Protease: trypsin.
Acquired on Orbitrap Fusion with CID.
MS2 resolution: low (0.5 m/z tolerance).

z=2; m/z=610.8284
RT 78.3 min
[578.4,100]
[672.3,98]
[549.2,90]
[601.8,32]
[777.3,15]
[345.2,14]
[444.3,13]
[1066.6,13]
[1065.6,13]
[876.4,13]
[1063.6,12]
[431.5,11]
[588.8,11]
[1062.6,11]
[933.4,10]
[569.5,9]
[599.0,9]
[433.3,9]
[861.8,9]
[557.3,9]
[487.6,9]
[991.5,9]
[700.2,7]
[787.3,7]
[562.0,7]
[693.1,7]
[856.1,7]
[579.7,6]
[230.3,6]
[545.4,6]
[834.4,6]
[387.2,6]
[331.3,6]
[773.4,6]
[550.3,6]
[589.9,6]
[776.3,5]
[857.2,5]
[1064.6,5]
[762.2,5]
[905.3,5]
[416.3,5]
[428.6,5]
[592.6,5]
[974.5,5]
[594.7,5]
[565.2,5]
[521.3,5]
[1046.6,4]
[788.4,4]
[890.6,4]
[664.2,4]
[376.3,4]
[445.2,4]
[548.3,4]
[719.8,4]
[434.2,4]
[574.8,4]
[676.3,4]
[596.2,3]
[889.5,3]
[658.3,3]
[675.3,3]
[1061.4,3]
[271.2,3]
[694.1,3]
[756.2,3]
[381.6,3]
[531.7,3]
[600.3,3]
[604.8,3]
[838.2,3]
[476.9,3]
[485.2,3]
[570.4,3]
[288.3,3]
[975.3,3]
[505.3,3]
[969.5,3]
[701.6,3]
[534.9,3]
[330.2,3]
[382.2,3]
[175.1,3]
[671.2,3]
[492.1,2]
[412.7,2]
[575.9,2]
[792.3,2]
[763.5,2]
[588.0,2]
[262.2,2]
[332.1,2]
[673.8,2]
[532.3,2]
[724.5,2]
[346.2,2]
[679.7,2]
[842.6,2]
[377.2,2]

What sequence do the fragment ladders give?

Precursor m/z 610.8284, charge 2+, neutral mass 1219.642 Da.

Starting from water plus a proton (19.018), the y series reads from the C-terminus:
y1 175.1: +156.1 = R
y2 288.3: +113.2 = L/I
y4 549.2: +260.9 = maybe C(+57.02) + T, or F + N, or M(+15.99) + N; order not shown
y6 777.3: +228.1 = maybe D + L/I, or E + V, or M + P, or N + N; order not shown
y7 876.4: +99.1 = V
From the final y ion to the full peptide (MH+): 344.2 = D with the terminal +229.16

b ladder, starting at 1.007 for a proton, read from the N-terminus:
b1 345.2: +344.2 = D with the terminal +229.16
b2 444.3: +99.1 = V
b3 557.3: +113.0 = L/I
b4 672.3: +115.0 = D
b5 773.4: +101.1 = T
b6 933.4: +160.0 = C(+57.02)
b7 1046.6: +113.2 = L/I
Spacing between the final b ion and MH+ minus water: 156.0 = R

The spectrum is assigned to [+229.1629]-DVIDTC[+57.0215]LR, calculated mass 1219.643 Da. Telling L from I takes more than these masses.

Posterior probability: 99%
Fragment assignments: {"175.1": "y1", "288.3": "y2", "345.2": "b1", "416.3": "a2", "444.3": "b2", "445.2": "b2 13C", "549.2": "y4", "550.3": "y4 13C", "557.3": "b3", "601.8": "parent-H2O²⁺", "672.3": "b4", "773.4": "b5", "777.3": "y6", "876.4": "y7", "933.4": "b6", "1046.6": "b7"}